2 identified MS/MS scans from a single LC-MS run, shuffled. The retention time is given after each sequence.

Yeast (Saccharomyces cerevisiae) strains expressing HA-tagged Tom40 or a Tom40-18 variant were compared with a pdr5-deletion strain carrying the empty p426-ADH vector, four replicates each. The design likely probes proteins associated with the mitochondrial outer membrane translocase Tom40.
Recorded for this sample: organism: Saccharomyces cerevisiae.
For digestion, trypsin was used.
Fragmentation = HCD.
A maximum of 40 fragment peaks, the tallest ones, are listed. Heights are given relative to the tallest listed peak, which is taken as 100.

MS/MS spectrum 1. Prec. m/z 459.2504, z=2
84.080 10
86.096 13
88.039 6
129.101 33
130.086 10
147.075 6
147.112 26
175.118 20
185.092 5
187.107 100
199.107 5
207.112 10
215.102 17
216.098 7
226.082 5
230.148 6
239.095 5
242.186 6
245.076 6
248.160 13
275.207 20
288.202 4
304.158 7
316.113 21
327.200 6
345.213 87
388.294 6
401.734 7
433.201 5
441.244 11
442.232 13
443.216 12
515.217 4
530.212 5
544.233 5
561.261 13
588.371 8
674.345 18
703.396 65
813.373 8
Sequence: DVDEAIKK (0.99)
Interpreted peaks: 84.080: immonium K-NH3, 86.096: immonium L/I, 88.039: a1, 129.101: y1-H2O, 130.086: y1-NH3, 147.112: y1, 187.107: a2, 215.102: b2, 242.186: IK internal, 245.076: DE internal, 275.207: y2, 316.113: DEA internal, 388.294: y3, 401.734: y7(2+), 530.212: b5, 588.371: y5, 703.396: y6
Retention time: 44.6 min

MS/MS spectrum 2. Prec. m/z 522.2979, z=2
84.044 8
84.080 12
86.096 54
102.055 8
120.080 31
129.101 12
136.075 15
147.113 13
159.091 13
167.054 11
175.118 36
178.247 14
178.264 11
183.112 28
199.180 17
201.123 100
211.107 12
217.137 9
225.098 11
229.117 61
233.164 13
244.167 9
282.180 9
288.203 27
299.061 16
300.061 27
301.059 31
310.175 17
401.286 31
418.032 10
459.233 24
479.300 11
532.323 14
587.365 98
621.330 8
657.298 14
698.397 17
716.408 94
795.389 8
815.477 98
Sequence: EVVEWILR (0.99)
Interpreted peaks: 84.044: immonium E-H2O, 86.096: immonium L/I, 102.055: a1, 159.091: immonium W, 175.118: y1, 201.123: a2, 211.107: b2-H2O, 229.117: b2, 288.203: y2, 310.175: b3-H2O, 401.286: y3, 587.365: y4, 698.397: y5-H2O, 716.408: y5, 815.477: y6
Retention time: 97.1 min